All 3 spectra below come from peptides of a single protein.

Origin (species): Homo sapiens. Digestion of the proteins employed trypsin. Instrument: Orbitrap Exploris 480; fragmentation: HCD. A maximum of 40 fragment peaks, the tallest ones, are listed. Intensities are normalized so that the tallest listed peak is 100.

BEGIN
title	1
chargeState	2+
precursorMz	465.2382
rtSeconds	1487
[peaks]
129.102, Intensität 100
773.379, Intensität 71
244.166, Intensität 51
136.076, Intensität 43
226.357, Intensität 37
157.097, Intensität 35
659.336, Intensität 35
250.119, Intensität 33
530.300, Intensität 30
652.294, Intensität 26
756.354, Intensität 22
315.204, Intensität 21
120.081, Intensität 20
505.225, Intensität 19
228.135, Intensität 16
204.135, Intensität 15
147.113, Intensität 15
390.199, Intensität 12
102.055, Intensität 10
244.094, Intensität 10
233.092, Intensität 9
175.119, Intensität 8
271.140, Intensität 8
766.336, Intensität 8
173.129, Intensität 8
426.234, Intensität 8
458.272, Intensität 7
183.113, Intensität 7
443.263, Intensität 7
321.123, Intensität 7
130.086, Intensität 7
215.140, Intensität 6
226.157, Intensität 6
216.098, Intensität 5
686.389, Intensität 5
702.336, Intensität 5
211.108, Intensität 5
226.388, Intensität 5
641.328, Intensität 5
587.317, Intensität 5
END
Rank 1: [+43.0058]-LNESQAPK (90%)
Matched peaks: imm. E = 102.06, a1 = 129.10, y1-17 = 130.09, y1 = 147.11, b1 = 157.10, int. SQ = 216.10, y2-18 = 226.16, int. NE = 244.09, y2 = 244.17, b2 = 271.14, y3 = 315.20, y4-17 = 426.23, y4 = 443.26, y6-18 = 641.33, y6 = 659.34, y7-17 = 756.35, b7-17 = 766.34, y7 = 773.38

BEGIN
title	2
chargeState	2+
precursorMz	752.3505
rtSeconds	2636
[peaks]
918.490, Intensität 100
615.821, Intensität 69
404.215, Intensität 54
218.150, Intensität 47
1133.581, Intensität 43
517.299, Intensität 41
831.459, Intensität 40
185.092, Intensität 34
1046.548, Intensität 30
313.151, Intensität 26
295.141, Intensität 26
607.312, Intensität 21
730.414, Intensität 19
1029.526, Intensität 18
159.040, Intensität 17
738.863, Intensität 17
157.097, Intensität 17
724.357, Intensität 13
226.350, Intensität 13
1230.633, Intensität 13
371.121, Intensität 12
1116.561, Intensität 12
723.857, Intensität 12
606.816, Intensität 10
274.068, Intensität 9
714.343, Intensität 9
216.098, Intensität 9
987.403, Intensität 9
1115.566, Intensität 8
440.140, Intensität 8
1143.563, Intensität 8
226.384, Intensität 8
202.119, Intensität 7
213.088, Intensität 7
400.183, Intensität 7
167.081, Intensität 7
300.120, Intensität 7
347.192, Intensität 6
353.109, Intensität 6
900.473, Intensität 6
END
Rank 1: [+43.0058]-DDPSQSTNVLGEAK (90%)
Matched peaks: int. PS-28 = 157.10, b1 = 159.04, int. PS-18 = 167.08, int. PS = 185.09, int. DP = 213.09, int. SQ = 216.10, y2 = 218.15, b2 = 274.07, int. PSQ-18 = 295.14, int. DPS = 300.12, int. PSQ = 313.15, y3 = 347.19, b3-18 = 353.11, b3 = 371.12, int. PSQS = 400.18, y4 = 404.22, b4-18 = 440.14, y5 = 517.30, y12-18^2 = 606.82, y12-17^2 = 607.31, y12^2 = 615.82, y7 = 730.41, y8 = 831.46, y9-18 = 900.47, y9 = 918.49, b9 = 987.40, y10-17 = 1029.53, y10 = 1046.55, y11-18 = 1115.57, y11-17 = 1116.56, y11 = 1133.58, y12 = 1230.63

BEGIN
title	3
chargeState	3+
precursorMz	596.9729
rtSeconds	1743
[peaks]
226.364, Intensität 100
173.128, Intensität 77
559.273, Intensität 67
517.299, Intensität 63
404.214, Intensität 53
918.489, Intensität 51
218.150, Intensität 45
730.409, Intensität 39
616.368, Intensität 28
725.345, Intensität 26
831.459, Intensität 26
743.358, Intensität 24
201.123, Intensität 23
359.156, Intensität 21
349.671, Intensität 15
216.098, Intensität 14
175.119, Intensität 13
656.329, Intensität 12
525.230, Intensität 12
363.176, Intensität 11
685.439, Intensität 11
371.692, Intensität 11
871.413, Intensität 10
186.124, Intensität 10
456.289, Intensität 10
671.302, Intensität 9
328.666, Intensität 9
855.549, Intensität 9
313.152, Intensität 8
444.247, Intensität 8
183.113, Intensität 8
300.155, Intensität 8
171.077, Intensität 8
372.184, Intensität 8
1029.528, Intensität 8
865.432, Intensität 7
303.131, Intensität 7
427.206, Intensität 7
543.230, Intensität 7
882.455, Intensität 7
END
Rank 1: SLKDDPSQSTNVLGEAK (99%)
Matched peaks: a2 = 173.13, b2-18 = 183.11, b2 = 201.12, int. SQ = 216.10, y2 = 218.15, int. LGE = 300.16, int. SQS = 303.13, int. PSQ = 313.15, b6^2 = 328.67, int. KDD = 359.16, b7-18^2 = 363.18, b7^2 = 372.18, y4 = 404.21, b8-18^2 = 427.21, b4 = 444.25, y5 = 517.30, b5 = 559.27, y6 = 616.37, b6 = 656.33, b7-18 = 725.35, y7 = 730.41, b7 = 743.36, y8 = 831.46, b8 = 871.41, y9 = 918.49, y10-17 = 1029.53

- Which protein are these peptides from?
  Immunoglobulin G-binding protein A (spa, P38507, Staphylococcus aureus).

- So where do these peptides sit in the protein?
  SLKDDPSQSTNVLGEAK (128-144), DDPSQSTNVLGEAK (131-144), LNESQAPK (146-153).

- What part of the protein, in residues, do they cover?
  5% of the sequence (25 out of 508 residues).